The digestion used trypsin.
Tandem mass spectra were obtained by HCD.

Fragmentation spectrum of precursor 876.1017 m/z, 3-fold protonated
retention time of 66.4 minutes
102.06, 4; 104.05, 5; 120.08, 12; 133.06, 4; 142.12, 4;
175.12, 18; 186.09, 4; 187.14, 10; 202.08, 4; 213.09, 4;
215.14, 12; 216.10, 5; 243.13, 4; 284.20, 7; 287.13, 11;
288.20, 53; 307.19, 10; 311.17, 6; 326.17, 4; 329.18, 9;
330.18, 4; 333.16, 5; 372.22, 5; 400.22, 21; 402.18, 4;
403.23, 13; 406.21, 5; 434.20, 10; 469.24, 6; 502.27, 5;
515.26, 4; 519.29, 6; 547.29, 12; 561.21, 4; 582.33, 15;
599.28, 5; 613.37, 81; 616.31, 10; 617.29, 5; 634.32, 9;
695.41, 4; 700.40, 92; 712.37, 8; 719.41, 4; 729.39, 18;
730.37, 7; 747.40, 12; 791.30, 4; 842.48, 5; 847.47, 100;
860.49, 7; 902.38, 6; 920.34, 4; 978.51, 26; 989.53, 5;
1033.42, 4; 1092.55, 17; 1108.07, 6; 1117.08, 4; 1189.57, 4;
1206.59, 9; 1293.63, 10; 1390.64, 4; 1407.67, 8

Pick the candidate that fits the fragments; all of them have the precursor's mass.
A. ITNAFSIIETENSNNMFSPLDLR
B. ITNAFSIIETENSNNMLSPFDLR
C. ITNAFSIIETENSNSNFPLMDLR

Answer: A

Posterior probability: 99%
Marked peaks:
847.47	y7
700.40	y6
613.37	y5
288.20	y2
978.51	y8
400.22	b4
729.39	b7-H2O
175.12	y1
1092.55	y9
403.23	y3
547.29	b5
747.40	b7
215.14	b2
120.08	F immonium
287.13	int TNA
307.19	y5++
616.31	b6-H2O
1293.63	y11
187.14	a2
434.20	int TNAF
1206.59	y10
634.32	b6
329.18	b3
1407.67	y12
860.49	b8
730.37	b7-NH3
519.29	a5
311.17	b3-H2O
617.29	b6-NH3
372.22	a4
842.48	b8-H2O
104.05	M immonium
216.10	int TN
989.53	b9
333.16	int NAF
102.06	E immonium
1390.64	y12-NH3
326.17	int PLD
243.13	int IE
1189.57	y10-NH3
186.09	int NA
202.08	int NS
719.41	a7